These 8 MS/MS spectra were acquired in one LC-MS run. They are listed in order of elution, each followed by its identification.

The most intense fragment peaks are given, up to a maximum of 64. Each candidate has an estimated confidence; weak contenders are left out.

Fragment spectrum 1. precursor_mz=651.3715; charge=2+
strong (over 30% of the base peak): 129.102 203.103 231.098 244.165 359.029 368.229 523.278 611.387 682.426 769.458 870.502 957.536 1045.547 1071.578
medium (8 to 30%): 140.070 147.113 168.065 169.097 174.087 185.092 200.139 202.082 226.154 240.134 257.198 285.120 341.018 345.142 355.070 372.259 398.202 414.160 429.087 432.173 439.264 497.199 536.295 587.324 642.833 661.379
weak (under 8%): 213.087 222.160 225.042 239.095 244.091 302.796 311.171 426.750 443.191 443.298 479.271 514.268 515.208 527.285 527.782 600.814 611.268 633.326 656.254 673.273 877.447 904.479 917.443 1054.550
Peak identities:
147.113 y1
661.379 y6
877.447 y8
1045.547 y10
523.278 y10++
587.324 y11++
257.198 b2
129.102 y1-H2O
514.268 y10-H2O++
Best candidate: KKPATDGMAVRK [90%]
Calculated mass: 1300.7285 Da
Protein: Histone deacetylase complex subunit SAP130 (Sap130, Q8BIH0)
Position in protein: 647-658
Residues the ladder does not order: P3-A4, T5-D6, G7-R11
Likely also present: TENSTSAPAAKPK/2 at m/z 651.34, with b2 231.098, y2 244.165, b3 345.142, y3 372.259, b4 432.173, y4 443.298, y6 611.387, y7 682.426, y8 769.458, y9 870.502, y10 957.536, y11 1071.578

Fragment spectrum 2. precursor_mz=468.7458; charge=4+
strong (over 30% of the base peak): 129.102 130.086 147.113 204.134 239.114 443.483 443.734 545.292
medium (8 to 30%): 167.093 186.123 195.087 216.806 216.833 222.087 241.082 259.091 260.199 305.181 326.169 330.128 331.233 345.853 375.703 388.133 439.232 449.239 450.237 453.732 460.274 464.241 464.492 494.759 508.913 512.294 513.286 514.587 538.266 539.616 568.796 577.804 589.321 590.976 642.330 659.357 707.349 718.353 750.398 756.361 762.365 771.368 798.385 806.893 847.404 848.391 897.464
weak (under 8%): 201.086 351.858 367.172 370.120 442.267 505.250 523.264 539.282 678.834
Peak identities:
147.113 y1
260.199 y2
331.233 y3
460.274 y4
589.321 y5
718.353 y6
847.404 y7
545.292 y13+++
590.976 y14+++
443.483 y14++++
239.114 b2
367.172 b3
523.264 b4
326.169 b5++
750.398 b6
375.703 b6++
897.464 b7
449.239 b7++
513.286 b8++
577.804 b9++
642.330 b10++
771.368 b12++
514.587 b12+++
806.893 b13++
538.266 b13+++
129.102 y1-H2O
130.086 y1-NH3
442.267 y4-H2O
568.796 b9-H2O++
762.365 b12-H2O++
798.385 b13-NH3++
464.241 prec-H2O++++
464.492 prec-NH3++++
201.086 internal EA
241.082 internal EE-H2O
259.091 internal EE
330.128 internal EEA
388.133 internal EEE
512.294 internal QRQV
443.734 y14++++ isotope
Best candidate: THQRQVFKEEEEAIK [99%]
Calculated mass: 1870.9537 Da
Protein: E3 ubiquitin-protein ligase MYCBP2 (Mycbp2, Q7TPH6)
Position in protein: 4368-4382
Residues the ladder does not order: none

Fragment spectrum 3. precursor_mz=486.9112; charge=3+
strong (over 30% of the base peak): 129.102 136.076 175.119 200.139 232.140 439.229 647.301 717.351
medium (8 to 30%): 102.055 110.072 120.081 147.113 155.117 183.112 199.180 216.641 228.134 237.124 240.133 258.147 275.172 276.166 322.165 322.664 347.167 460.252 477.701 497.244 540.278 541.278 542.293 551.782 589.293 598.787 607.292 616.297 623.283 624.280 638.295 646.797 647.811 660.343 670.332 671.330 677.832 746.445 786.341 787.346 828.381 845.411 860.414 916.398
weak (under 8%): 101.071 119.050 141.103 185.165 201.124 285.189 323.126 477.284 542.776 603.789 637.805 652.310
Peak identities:
175.119 y1
232.140 y2
347.167 y3
460.252 y4
589.293 y5
717.351 y7
845.411 y8
551.782 y10++
616.297 y11++
228.134 b2
828.381 y8-NH3
542.776 y10-H2O++
607.292 y11-H2O++
200.139 a2
101.071 immonium Q
102.055 immonium E
Best candidate: NLEEKQGAEIDGR [99%]
Calculated mass: 1457.7110 Da
Protein: Nucleolin (Ncl, P09405)
Position in protein: 447-459
Residues the ladder does not order: N1-L2, E4-K5, G7-A8

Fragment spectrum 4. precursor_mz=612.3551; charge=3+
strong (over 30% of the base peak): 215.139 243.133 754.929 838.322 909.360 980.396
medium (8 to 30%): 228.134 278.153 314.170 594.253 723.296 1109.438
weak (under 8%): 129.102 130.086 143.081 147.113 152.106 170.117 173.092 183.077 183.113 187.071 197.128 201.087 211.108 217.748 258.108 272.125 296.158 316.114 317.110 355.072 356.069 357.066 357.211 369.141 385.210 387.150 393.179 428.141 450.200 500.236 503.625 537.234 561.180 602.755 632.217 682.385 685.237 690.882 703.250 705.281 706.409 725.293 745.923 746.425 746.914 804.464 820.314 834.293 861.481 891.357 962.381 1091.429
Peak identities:
147.113 y1
706.409 y12++
754.929 y13++
503.625 y13+++
804.464 y14++
861.481 y15++
228.134 b2
129.102 y1-H2O
130.086 y1-NH3
745.923 y13-H2O++
746.425 y13-NH3++
211.108 b2-NH3
Best candidate: LNVPTTKPRPGLREEK [90%]
Calculated mass: 1834.0425 Da
Protein: Ubinuclein-2 (Ubn2, Q80WC1)
Position in protein: 759-774
Residues the ladder does not order: T5-E15

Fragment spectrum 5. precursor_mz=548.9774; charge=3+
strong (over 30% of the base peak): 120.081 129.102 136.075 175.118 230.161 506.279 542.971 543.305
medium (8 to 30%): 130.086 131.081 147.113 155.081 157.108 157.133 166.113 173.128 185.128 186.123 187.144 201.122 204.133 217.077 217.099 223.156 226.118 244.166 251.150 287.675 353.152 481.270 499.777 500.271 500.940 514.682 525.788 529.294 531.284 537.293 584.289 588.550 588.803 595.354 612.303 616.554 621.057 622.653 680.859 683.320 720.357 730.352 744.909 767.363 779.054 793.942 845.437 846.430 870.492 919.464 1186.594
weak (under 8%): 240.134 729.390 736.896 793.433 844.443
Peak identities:
147.113 y1
230.161 y3++
287.675 y4++
525.788 y8++
744.909 y12++
595.354 b5
129.102 y1-H2O
130.086 y1-NH3
175.118 b3-H2O++
542.971 prec-H2O+++
543.305 prec-NH3+++
120.081 immonium F
Best candidate: RPIVEFSLEDRRK [90%]
Calculated mass: 1643.9107 Da
Protein: RNA-binding protein 28 (Rbm28, Q8CGC6)
Position in protein: 562-574
Residues the ladder does not order: P2-E5, F6-E9

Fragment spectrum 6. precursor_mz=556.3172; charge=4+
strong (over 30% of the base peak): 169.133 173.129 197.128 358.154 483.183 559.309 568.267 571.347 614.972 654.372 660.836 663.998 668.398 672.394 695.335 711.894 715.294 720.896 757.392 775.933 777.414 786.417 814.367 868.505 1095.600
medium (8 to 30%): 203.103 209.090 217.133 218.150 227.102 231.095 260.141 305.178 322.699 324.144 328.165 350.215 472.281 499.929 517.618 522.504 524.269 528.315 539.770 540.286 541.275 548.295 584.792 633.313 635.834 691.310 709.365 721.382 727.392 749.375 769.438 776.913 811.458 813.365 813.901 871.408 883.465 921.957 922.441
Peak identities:
173.129 y3++
571.347 y5
668.398 y6
1095.600 y10
775.933 y14++
517.618 y14+++
559.309 b5
672.394 b6
769.438 b7
868.505 b8
654.372 b6-H2O
Best candidate: TVKETIPVMKPTQTPPEVVK [90%]
Calculated mass: 2221.2392 Da
Protein: Transcription initiation factor TFIID subunit 3 (Taf3, Q5HZG4)
Position in protein: 352-371
Residues the ladder does not order: T1-T5, M9-K10, P11-T14, P16-E17, V18-K20

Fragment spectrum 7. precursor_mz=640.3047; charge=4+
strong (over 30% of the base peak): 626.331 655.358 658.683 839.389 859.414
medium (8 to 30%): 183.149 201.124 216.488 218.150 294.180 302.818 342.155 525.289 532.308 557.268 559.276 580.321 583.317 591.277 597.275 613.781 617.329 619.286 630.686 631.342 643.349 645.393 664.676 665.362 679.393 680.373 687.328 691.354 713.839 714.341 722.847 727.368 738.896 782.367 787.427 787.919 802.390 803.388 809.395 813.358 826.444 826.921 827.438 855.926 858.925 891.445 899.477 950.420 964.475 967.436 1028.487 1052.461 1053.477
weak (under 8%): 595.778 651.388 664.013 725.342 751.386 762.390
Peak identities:
294.180 y2
725.342 y6
782.367 y7
839.389 y8
967.436 y9
342.155 b3
813.358 b7
687.328 b12++
722.847 b13++
950.420 y9-NH3
713.839 b13-H2O++
714.341 b13-NH3++
Best candidate: FGHVDQEKTPSFAFQGGSNTEFK [90%]
Calculated mass: 2557.1874 Da
Protein: E3 SUMO-protein ligase RanBP2 (Ranbp2, Q9ERU9)
Position in protein: 1696-1718
Residues the ladder does not order: F1-H3, V4-E7, K8-F12, S18-E21, F22-K23

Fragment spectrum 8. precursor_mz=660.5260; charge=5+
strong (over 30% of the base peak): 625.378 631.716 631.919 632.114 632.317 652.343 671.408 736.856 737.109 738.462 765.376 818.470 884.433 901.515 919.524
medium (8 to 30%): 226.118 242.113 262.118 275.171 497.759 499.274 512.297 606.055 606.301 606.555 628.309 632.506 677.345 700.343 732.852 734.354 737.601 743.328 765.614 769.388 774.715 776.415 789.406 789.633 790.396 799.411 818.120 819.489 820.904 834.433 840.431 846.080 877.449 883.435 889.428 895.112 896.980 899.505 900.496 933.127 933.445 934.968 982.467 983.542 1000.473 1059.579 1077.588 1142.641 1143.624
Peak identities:
275.171 y3
628.309 y6
743.328 y7
1000.473 y9
652.343 y18+++
774.715 y21+++
846.080 y23+++
895.112 y24+++
933.127 y25+++
631.716 y28^5
242.113 b3
700.343 b19+++
982.467 y9-H2O
631.919 y28^5 isotope
Best candidate: SGPLFNFDVHDDVRLLSDATVEKDESHAGK [90%]
Calculated mass: 3297.5902 Da
Protein: Protein FAM50A (Fam50a, Q9WV03)
Position in protein: 276-305
Residues the ladder does not order: S1-G2, L4-F5, D8-V9, H10-D12, V13-A19, T20-V21, E22-K23, E25-H27, A28-K30

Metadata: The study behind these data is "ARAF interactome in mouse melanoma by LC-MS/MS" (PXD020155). Taxonomy: Mus musculus. NP40 lysis; anti-ARAF immunoprecipitation with protein-A magnetic beads; on-bead trypsin/LysC digestion; C18 StageTip desalting; nanoLC on a 50 cm C18 column; Q Exactive HF-X, data-dependent top-20 HCD, label-free. Sample conditions: strain: NRAS-mutated mouse melanoma cells; material: cultured melanoma cells; medium: HAM F-12 with 10% fetal bovine serum; extract: anti-ARAF immunoprecipitation, on-bead tryptic digest. Digestion was done with trypsin. The peptide ions were fragmented by HCD; the mass spectrometer was Q Exactive HF-X.